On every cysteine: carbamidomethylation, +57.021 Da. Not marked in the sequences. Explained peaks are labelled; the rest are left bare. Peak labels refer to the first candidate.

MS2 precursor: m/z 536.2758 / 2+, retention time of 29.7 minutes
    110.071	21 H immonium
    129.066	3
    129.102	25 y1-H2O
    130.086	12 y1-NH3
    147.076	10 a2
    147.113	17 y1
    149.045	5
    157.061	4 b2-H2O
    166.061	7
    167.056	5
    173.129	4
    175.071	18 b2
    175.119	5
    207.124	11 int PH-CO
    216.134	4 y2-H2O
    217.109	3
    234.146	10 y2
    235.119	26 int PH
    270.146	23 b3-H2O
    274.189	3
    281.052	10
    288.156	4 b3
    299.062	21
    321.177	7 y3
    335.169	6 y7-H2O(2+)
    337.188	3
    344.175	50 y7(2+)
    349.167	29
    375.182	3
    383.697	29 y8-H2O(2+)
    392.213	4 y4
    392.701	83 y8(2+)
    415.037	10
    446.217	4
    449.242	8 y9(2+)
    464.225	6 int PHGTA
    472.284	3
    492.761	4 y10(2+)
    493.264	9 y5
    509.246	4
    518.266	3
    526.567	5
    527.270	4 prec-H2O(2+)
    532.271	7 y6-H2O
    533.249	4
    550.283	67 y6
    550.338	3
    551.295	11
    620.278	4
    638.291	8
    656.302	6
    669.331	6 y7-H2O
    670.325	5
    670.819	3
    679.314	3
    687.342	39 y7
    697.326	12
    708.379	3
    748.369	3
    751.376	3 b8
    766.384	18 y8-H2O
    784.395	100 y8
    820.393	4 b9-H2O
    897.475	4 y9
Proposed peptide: SSLPHGTASSK
ID confidence: firm, 99%
Runners-up: -
Mods: none; Precursor mass error: +1.3 ppm; Bond coverage: 10 of 10; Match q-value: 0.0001; From protein: M24 family metallopeptidase (GQ588_06830, A0A857DHJ2); Residues: 189-199; Order taken from the database: none

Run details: The specimen is from Dehalobacter restrictus. The digesting enzyme was trypsin. Instrument = Orbitrap Exploris 480; fragmentation = HCD.